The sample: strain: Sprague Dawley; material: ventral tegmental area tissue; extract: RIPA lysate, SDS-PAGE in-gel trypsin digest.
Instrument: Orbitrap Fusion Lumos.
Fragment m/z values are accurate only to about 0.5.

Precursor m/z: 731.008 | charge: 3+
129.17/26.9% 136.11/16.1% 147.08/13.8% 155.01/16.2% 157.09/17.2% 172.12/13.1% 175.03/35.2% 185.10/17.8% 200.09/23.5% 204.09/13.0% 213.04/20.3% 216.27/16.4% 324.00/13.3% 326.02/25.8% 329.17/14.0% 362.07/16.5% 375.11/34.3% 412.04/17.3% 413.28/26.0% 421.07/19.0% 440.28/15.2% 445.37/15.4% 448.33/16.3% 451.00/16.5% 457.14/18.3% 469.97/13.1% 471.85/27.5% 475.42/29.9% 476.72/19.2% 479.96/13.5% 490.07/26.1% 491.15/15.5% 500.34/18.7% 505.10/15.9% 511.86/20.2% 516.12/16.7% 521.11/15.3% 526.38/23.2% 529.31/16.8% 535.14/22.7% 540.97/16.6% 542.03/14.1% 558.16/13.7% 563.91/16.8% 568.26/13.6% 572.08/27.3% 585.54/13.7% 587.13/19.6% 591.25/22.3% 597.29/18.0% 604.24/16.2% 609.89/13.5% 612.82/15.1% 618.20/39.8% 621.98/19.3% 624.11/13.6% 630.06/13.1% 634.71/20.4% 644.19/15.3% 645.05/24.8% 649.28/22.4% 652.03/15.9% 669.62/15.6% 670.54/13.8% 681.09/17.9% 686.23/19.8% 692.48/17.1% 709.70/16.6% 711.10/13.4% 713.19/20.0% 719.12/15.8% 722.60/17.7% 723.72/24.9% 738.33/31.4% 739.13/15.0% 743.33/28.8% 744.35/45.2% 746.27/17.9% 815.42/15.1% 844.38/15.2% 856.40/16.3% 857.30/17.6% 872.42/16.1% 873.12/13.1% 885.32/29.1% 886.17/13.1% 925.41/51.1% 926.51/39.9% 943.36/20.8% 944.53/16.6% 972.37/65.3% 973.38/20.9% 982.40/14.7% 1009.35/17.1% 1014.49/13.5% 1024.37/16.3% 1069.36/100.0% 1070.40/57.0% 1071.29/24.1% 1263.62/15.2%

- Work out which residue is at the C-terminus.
  The residue is arginine (R).

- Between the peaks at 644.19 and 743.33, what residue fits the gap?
  A gap of 99.14 fits valine (V), residue mass 99.07.

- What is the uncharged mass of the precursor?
  2190.002 Da, obtained as 3 × (m/z − 1.00728).

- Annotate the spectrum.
    1069.36 y9
  972.37 y8
  1070.40 y9 M+1
  925.41 b9-H3PO4
  175.03 y1
  375.11 y3
  738.33 y6
  885.32 y7
  743.33 b7
  490.07 y4
  535.14 y9 2+
  591.25 y5
  973.38 y8 M+1
  856.40 b8
  644.19 b6
  886.17 y7 M+1

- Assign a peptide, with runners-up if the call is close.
  KPVTDCVIS[Phospho]VPSFFTDAER
Estimated probability: 0.95
Not ruled out: nothing close